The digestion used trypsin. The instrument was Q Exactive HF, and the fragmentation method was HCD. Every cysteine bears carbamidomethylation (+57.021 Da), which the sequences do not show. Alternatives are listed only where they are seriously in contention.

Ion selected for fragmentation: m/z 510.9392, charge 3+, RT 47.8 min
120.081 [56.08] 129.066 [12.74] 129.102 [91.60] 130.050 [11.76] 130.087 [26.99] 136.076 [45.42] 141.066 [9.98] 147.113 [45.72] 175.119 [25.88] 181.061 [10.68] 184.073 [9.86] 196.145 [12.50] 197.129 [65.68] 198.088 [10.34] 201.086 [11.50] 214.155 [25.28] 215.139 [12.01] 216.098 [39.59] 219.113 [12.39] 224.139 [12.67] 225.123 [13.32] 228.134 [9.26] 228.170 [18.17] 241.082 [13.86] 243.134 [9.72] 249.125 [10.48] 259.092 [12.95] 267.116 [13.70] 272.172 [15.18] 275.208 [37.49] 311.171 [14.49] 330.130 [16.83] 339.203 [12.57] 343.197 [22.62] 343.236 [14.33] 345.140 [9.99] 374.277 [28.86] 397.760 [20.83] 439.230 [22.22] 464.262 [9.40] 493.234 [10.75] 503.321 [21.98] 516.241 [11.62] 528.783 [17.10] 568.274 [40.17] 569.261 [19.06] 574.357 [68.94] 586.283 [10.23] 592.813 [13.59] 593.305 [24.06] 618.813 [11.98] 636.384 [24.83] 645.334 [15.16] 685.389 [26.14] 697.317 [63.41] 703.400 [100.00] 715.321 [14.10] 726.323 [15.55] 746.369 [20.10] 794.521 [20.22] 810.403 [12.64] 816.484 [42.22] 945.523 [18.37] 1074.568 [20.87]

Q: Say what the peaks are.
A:
m/z 147.113: y1
m/z 275.208: y2
m/z 374.277: y3
m/z 503.321: y4
m/z 574.357: y5
m/z 703.400: y6
m/z 816.484: y7
m/z 945.523: y8
m/z 1074.568: y9
m/z 645.334: y11++
m/z 586.283: b5
m/z 715.321: b6
m/z 129.102: y1-H2O
m/z 130.087: y1-NH3
m/z 685.389: y6-H2O
m/z 343.197: y6-H2O++
m/z 464.262: y8-H2O++
m/z 528.783: y9-H2O++
m/z 592.813: y10-H2O++
m/z 593.305: y10-NH3++
m/z 224.139: b2-H2O
m/z 225.123: b2-NH3
m/z 311.171: b3-H2O
m/z 439.230: b4-H2O
m/z 568.274: b5-H2O
m/z 569.261: b5-NH3
m/z 697.317: b6-H2O
m/z 810.403: b7-H2O
m/z 214.155: a2
m/z 198.088: int. SQ-H2O
m/z 201.086: int. EA
m/z 215.139: int. EI-CO
m/z 216.098: int. SQ
m/z 228.170: int. VK
m/z 241.082: int. EE-H2O
m/z 243.134: int. EI
m/z 259.092: int. EE
m/z 330.130: int. EAE
m/z 345.140: int. SQE

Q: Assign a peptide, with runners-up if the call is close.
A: QLSQEEIEAEVKK [99%]